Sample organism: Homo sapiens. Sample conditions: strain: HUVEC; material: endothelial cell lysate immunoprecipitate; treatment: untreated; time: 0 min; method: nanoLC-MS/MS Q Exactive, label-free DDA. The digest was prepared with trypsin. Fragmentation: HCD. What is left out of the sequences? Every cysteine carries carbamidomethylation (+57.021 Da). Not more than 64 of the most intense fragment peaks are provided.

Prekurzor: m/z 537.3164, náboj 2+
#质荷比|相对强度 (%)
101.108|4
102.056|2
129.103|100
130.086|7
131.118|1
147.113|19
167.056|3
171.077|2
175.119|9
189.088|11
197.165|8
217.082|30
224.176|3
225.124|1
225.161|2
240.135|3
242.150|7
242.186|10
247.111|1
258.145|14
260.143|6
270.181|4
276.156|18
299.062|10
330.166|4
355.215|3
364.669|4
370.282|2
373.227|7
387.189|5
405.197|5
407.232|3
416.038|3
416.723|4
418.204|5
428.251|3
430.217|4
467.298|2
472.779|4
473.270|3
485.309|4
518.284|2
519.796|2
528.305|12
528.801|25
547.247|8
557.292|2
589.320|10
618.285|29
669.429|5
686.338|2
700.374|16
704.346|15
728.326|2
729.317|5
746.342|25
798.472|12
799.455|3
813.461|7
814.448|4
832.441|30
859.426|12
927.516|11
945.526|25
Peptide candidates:
1. KLKDAIEEK (99%)
Elemental formula: C47H84N12O16; Matched intensity: 59%; Bonds covered: 8 of 8; Source protein: Unconventional myosin-Ib (MYO1B, O43795); Residues: 978-986; Species: Homo sapiens; Measured neutral mass: 1072.618 Da; Residues whose order the peaks leave open: none
Peaks accounted for: {"y1-H2O": 129.103, "y7": 832.441, "p-NH3++": 528.801, "y8": 945.526, "y1": 147.113, "y2": 276.156, "y6": 704.346, "y2-H2O": 258.145, "b7": 798.472, "p-H2O++": 528.305, "b8": 927.516, "y5": 589.320, "b2": 242.186, "y1-NH3": 130.086, "y3-H2O": 387.189, "y3": 405.197, "b6": 669.429, "y7++": 416.723, "a1": 101.108, "b4": 485.309, "b2-H2O": 224.176, "y8++": 473.270, "internal-LKDA": 428.251, "y6-H2O": 686.338, "b2-NH3": 225.161, "y4": 518.284, "b3": 370.282, "imm(E)": 102.056, "b4-H2O": 467.298}